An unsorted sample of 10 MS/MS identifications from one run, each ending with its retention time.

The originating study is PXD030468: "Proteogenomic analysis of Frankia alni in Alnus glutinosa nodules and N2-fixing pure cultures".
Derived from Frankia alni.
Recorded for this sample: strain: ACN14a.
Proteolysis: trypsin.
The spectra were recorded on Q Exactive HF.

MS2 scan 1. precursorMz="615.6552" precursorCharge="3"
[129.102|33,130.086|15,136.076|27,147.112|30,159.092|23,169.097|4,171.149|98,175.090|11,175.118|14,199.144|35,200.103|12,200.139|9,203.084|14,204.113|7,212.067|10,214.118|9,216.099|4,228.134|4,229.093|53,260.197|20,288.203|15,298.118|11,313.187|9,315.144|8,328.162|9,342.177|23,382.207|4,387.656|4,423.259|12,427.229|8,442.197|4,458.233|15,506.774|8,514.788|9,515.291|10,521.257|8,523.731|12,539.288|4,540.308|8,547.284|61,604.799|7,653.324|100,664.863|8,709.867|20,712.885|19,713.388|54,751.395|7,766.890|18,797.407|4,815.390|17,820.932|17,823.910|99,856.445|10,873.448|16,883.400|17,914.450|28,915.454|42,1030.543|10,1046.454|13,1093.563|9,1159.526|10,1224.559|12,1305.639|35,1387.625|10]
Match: VVNNIPDARDQAEYLK (confidence 99%)
Fragment annotation: y1 147.11, y2 260.20, y3 423.26, y6 751.40, y9 1093.56, y9 2+ 547.28, y10 2+ 604.80, y11 1305.64, y11 2+ 653.32, y12 2+ 709.87, y13 2+ 766.89, y14 2+ 823.91, y15 2+ 873.45, b2 199.14, b3 313.19, b4 427.23, b5 540.31, y1-H2O 129.10, y1-NH3 130.09, y14-NH3 2+ 815.39, a2 171.15, internal QA 200.10, internal NI-CO 200.14, internal VN 214.12, internal NI 228.13, internal NN 229.09, internal VNN 328.16, internal NNI 342.18, imm. Y 136.08
Retention time: 34.6 min

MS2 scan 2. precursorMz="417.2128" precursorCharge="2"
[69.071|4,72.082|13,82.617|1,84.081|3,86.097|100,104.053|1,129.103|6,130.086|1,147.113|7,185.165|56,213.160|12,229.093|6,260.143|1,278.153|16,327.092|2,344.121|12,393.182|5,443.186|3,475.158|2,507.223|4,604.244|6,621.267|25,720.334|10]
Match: IVNNDMK (confidence 99%)
Fragment annotation: y1 147.11, y2 278.15, y3 393.18, y4 507.22, y5 621.27, y6 720.33, b2 213.16, y1-H2O 129.10, y1-NH3 130.09, y2-H2O 260.14, y5-NH3 604.24, a2 185.17, internal NN 229.09, internal NND 344.12, internal VNND 443.19, internal NNDM 475.16, imm. V 72.08, imm. K-NH3 84.08, imm. L/I 86.10, imm. M 104.05
Retention time: 10.6 min

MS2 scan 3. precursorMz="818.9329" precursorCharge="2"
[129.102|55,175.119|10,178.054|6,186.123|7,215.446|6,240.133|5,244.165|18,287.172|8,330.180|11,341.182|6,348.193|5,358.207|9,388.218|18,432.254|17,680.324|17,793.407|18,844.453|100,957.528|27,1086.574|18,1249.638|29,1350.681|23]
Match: TGKTYEIPVTDGTVR (confidence 99%)
Fragment annotation: y1 175.12, y4 432.25, y8 844.45, y9 957.53, y10 1086.57, y11 1249.64, y12 1350.68, b3 287.17, b4 388.22, b6 680.32, b7 793.41, y3-NH3 358.21, internal GK 186.12
Retention time: 31.6 min

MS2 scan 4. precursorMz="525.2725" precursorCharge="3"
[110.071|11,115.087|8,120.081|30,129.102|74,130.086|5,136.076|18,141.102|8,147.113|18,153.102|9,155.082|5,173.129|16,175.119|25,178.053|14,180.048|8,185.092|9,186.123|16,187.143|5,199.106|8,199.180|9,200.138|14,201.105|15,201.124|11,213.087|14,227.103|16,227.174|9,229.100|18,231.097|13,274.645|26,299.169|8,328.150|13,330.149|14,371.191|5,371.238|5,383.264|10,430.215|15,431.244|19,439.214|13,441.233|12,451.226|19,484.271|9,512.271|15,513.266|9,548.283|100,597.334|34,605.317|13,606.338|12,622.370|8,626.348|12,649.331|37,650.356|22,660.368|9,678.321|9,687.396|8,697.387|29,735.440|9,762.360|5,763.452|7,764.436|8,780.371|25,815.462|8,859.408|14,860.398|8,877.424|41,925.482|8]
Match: GKPETLAPMTPFER (confidence 99%)
Fragment annotation: y1 175.12, y3 451.23, y4 548.28, y4 2+ 274.65, y5 649.33, y6 780.37, y7 877.42, y7 2+ 439.21, b2 186.12, b5 513.27, b6 626.35, b7 697.39, b9 925.48, y6-H2O 762.36, y7-H2O 859.41, y7-NH3 860.40, internal TP 199.11, internal PM-CO 201.11, internal ET-H2O 213.09, internal PE 227.10, internal PM 229.10, internal ET 231.10, internal PET 328.15, internal PMT 330.15, internal PETL 441.23, internal PETLA 512.27, imm. F 120.08
Retention time: 39.5 min

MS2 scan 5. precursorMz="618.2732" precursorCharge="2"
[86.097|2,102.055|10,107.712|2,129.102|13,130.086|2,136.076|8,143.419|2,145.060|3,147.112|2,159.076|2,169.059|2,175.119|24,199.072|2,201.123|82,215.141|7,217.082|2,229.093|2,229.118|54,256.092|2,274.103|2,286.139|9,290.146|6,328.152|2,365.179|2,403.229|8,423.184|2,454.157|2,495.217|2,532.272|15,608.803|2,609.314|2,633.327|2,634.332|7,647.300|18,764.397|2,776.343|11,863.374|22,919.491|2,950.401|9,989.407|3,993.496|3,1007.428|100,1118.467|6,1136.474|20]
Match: VEGSSEDELDR (confidence 99%)
Fragment annotation: y1 175.12, y2 290.15, y3 403.23, y4 532.27, y5 647.30, y6 776.34, y7 863.37, y8 950.40, y9 1007.43, y10 1136.47, b2 229.12, b3 286.14, y7-H2O 2+ 423.18, y9-H2O 989.41, y9-H2O 2+ 495.22, y10-H2O 1118.47, a2 201.12, internal GS 145.06, internal SE-H2O 199.07, internal SE 217.08, internal EGS-H2O 256.09, internal EGS 274.10, imm. L/I 86.10, imm. E 102.06
Retention time: 18.0 min

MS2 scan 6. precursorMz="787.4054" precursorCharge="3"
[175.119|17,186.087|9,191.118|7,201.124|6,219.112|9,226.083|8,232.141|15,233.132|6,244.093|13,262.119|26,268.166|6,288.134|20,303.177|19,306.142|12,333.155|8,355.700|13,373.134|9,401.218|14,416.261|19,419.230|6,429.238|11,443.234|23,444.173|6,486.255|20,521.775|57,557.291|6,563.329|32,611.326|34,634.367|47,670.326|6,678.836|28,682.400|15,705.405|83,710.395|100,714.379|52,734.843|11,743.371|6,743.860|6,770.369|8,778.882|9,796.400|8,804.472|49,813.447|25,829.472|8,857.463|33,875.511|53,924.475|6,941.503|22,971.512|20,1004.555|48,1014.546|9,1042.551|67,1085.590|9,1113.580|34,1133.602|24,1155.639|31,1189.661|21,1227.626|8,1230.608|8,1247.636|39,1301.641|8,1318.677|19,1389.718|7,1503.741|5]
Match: RGGTAPAVFNAANEEAVAAFLAGR (confidence 99%)
Fragment annotation: y1 175.12, y2 232.14, y3 303.18, y4 416.26, y5 563.33, y6 634.37, y7 705.41, y8 804.47, y9 875.51, y10 1004.56, y11 1133.60, y12 1247.64, y13 1318.68, y14 1389.72, y15 1503.74, b5 443.23, b7 611.33, b8 710.40, b8 2+ 355.70, b9 857.46, b9 2+ 429.24, b10 971.51, b10 2+ 486.26, b11 1042.55, b11 2+ 521.78, b12 1113.58, b12 2+ 557.29, b13 1227.63, b14 2+ 678.84, b16 2+ 778.88, y12-NH3 1230.61, y13-NH3 1301.64, y15-NH3 2+ 743.86, b14-NH3 2+ 670.33, b15-NH3 2+ 734.84, b16-NH3 2+ 770.37, a8 682.40, a9 829.47, a11 1014.55, a12 1085.59, internal NA 186.09, internal AF-CO 191.12, internal AF 219.11, internal NE-H2O 226.08, internal NE 244.09, internal FN 262.12, internal PAV 268.17, internal FNA 333.16, internal NEE 373.13, internal ANEE 444.17
Retention time: 57.8 min

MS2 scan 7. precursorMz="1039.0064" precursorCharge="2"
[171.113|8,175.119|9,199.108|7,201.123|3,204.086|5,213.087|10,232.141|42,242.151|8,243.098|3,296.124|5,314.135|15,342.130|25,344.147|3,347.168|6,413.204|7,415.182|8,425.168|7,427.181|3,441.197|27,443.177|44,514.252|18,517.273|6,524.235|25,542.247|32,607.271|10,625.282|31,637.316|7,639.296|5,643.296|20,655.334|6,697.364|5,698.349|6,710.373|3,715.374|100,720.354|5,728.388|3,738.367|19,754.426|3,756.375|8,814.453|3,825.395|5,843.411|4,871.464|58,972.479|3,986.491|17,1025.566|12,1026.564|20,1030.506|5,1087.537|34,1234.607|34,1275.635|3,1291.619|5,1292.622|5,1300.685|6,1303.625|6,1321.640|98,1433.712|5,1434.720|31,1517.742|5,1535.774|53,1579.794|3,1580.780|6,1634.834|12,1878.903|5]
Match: TPDEVTISFTDGVPTGLDGR (confidence 99%)
Fragment annotation: y1 175.12, y2 232.14, y3 347.17, y5 517.27, y7 715.37, y9 871.46, y10 986.49, y11 1087.54, y12 1234.61, y13 1321.64, y14 1434.72, y15 1535.77, y16 1634.83, y18 1878.90, b2 199.11, b3 314.14, b4 443.18, b5 542.25, b6 643.30, b7 756.38, b8 843.41, y7-H2O 697.36, y7-NH3 698.35, y13-H2O 1303.63, b3-H2O 296.12, b4-H2O 425.17, b5-H2O 524.24, b6-H2O 625.28, b7-H2O 738.37, b8-H2O 825.40, a2 171.11, a4 415.18, a5 514.25, internal VT 201.12, internal PD 213.09, internal PDE 342.13, internal DEV 344.15, internal PDEV 441.20, internal PDEVTI 655.33
Retention time: 57.5 min

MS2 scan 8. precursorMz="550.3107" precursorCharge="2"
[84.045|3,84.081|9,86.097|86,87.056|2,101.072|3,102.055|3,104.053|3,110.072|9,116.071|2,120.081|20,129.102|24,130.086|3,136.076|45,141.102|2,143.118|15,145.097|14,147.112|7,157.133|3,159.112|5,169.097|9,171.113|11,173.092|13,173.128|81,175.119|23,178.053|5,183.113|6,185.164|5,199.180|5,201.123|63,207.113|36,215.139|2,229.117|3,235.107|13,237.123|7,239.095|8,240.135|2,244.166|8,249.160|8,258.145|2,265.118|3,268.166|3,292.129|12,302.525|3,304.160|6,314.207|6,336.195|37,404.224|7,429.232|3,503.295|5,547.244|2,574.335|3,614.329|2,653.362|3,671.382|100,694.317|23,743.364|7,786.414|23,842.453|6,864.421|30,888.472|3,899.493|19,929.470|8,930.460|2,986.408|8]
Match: SLLDPAVTQR (confidence 99%)
Fragment annotation: y1 175.12, y3 404.22, y4 503.30, y5 574.34, y6 671.38, y6 2+ 336.20, y7 786.41, y8 899.49, b2 201.12, b3 314.21, b4 429.23, b2-H2O 183.11, a2 173.13, internal PA-CO 141.10, internal AV-CO 143.12, internal PA 169.10, internal AV 171.11, internal LD 229.12, internal PAV 268.17, imm. Q-NH3 84.05, imm. L/I 86.10, imm. Q 101.07
Likely co-fragmented peptide: AYGIFNEER (2+, m/z 549.76): b2 235.11, b3 292.13, y2 304.16, y4 547.24, y5 694.32, y7 864.42
Retention time: 38.6 min

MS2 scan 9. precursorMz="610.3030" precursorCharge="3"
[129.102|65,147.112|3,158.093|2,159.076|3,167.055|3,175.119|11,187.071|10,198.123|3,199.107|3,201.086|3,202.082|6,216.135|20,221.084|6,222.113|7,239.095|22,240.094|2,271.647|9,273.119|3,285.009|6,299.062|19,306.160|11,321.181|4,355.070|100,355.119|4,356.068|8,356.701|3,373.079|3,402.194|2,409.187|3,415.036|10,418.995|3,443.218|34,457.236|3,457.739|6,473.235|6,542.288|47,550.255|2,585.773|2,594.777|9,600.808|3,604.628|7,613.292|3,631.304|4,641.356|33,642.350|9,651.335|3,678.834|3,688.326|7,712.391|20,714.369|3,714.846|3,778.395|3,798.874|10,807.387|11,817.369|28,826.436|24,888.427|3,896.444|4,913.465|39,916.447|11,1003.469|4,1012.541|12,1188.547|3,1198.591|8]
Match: SKGEAGTGEVSNAVVHMR (confidence 98%)
Fragment annotation: y1 175.12, y2 306.16, y3 443.22, y3 2+ 222.11, y4 542.29, y4 2+ 271.65, y5 641.36, y5 2+ 321.18, y6 712.39, y6 2+ 356.70, y7 826.44, y8 913.47, y8 2+ 457.24, y9 1012.54, y11 1198.59, y13 2+ 678.83, y16 2+ 807.39, b2 216.14, b4 402.19, b5 473.24, b7 631.30, b8 688.33, b9 817.37, b9 2+ 409.19, b11 1003.47, b13 1188.55, b13 2+ 594.78, y1-NH3 158.09, y8-NH3 896.44, y16-NH3 2+ 798.87, b2-H2O 198.12, b2-NH3 199.11, b7-H2O 613.29, b12-H2O 2+ 550.26, b13-H2O 2+ 585.77, p-NH3 3+ 604.63, internal GT 159.08, internal GE 187.07, internal EA 201.09, internal SN 202.08, internal SNA 273.12
Retention time: 23.2 min

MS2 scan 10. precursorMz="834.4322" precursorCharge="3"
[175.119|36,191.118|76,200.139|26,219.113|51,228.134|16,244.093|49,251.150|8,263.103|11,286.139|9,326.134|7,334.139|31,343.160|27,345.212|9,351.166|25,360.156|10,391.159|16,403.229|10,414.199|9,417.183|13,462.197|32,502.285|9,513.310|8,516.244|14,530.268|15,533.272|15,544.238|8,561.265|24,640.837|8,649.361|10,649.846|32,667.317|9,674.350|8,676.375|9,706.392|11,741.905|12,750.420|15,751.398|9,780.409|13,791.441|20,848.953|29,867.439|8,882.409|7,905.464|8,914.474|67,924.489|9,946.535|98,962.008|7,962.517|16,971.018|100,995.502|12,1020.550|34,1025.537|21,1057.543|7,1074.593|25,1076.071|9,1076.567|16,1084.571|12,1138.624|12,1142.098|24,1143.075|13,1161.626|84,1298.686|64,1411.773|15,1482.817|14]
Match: AFDQVLMDVALHSQPVTFVLDR (confidence 99%)
Fragment annotation: y1 175.12, y3 403.23, y5 649.36, y6 750.42, y8 946.54, y9 1074.59, y10 1161.63, y11 1298.69, y11 2+ 649.85, y12 1411.77, y12 2+ 706.39, y13 1482.82, y13 2+ 741.91, y14 2+ 791.44, y15 2+ 848.95, y16 2+ 914.47, y17 2+ 971.02, y18 2+ 1020.55, y19 2+ 1084.57, y20 2+ 1142.10, b2 219.11, b3 334.14, b4 462.20, b5 561.27, b6 674.35, y11-H2O 2+ 640.84, y16-H2O 2+ 905.46, y17-H2O 2+ 962.01, y19-NH3 2+ 1076.07, b5-NH3 544.24, b16-H2O 2+ 867.44, a2 191.12, a5 533.27, internal QV-CO 200.14, internal QV 228.13, internal DQ 244.09, internal LH 251.15, internal FD 263.10, internal DVA 286.14, internal DQV 343.16, internal LMD 360.16, internal FDQ 391.16, internal MDVA 417.18, y19-NH3 2+ M+1 1076.57
Retention time: 62.5 min